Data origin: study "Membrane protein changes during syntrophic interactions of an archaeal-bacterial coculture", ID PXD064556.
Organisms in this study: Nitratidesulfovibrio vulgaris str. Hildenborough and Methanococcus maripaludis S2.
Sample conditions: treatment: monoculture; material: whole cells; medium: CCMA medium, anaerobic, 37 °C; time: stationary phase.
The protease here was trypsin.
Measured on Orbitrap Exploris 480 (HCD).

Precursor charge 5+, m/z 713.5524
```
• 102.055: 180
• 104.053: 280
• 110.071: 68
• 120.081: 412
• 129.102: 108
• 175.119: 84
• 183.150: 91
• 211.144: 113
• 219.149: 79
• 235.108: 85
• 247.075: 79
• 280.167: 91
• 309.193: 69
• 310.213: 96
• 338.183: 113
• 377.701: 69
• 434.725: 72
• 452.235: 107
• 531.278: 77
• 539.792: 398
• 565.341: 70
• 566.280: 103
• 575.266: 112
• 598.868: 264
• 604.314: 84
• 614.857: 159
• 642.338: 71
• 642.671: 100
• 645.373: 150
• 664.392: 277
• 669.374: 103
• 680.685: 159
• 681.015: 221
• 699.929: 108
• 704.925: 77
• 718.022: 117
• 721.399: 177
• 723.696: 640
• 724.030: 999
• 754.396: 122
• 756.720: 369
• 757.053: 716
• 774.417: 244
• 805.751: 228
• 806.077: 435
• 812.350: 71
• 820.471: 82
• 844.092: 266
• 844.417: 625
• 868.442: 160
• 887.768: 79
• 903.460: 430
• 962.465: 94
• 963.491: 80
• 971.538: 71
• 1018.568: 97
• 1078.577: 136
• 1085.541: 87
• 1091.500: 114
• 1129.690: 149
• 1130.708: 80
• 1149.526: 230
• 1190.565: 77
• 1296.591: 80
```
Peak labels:
y1+ +R: 175.119
y7+: 754.396
y7++: 377.701
y8+ +N: 868.442
y8++: 434.725
y10+ +PL: 1078.577
y10++: 539.792
y11++ +E: 604.314
y17+++: 642.338
y18+++ +D: 680.685
y19+++ +E: 723.696
y20+++ +V: 756.720
y22+++ +DF: 844.092
y23+++ +M: 887.768
b3+ +TVH: 338.183
b6+ +PPL: 645.373
b7+ +E: 774.417
b8+ +E: 903.460
b8++: 452.235
b10+ +MD: 1149.526
b10++: 575.266
b11+ +F: 1296.591
y10-NH3++: 531.278
internal PL-CO: 183.150
internal PL: 211.144
internal YA: 235.108
internal MD: 247.075
internal PPLEE: 566.280
imm. E: 102.055
imm. M: 104.053
imm. H: 110.071
imm. F: 120.081
y17+++ isotope: 642.671
y18+++ isotope: 681.015
y19+++ isotope: 724.030
y20+++ isotope: 757.053
Peptide matches:
#1 TVHPPLEEMDFVEDYARDLVEPLNGAKEGHR | confident
Backbone bonds with an ion: 15 of 30
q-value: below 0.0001
Organism: Methanococcus maripaludis
Measured neutral mass: 3562.726 Da